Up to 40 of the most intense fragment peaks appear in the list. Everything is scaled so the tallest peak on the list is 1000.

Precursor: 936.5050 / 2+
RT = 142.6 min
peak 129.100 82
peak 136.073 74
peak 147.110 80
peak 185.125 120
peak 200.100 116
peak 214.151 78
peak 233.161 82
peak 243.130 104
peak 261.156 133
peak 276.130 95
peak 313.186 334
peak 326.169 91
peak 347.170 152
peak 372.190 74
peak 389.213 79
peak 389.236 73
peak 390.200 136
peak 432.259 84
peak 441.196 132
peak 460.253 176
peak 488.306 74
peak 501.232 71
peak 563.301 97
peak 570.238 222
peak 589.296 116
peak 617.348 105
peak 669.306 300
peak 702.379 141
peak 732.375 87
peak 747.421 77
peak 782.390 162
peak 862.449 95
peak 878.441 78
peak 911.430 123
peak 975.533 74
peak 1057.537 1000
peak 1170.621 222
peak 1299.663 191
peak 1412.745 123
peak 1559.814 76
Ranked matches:
  IAQFLEIPLDDEVIEK, 0.99
Mods: none
Chemical formula: C86H138N18O28
Calculated mass: 1870.9928 Da
Precursor mass error: +1.4 ppm
Intensity explained: 73%
Cleavages seen: 11 of 15
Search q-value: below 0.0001
Neutral mass: 1870.995 Da
Order not shown by the fragments: I1-A2, P8-D10, I14-E15
Interpreted peaks:
  147.110 y1
  389.236 y3
  488.306 y4
  617.348 y5
  732.375 y6
  1057.537 y9
  1170.621 y10
  1299.663 y11
  1412.745 y12
  1559.814 y13
  185.125 b2
  313.186 b3
  460.253 b4
  702.379 b6
  432.259 a4
  276.130 QF internal
  326.169 PLD internal
  347.170 AQF internal
  372.190 FLE-H2O internal
  389.213 QFL internal
  390.200 FLE internal
  441.196 PLDD internal
  570.238 PLDDE internal
  669.306 PLDDEV internal

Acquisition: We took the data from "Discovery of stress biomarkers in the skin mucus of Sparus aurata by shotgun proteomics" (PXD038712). The sample was prepared from Sparus aurata. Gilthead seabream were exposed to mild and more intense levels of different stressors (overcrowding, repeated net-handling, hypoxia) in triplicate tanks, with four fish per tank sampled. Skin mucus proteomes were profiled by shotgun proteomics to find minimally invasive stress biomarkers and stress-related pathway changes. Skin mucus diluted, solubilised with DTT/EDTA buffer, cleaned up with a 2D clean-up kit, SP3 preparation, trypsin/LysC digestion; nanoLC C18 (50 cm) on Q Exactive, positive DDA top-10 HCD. Enzyme used for proteolysis: trypsin. The instrument used was Q Exactive.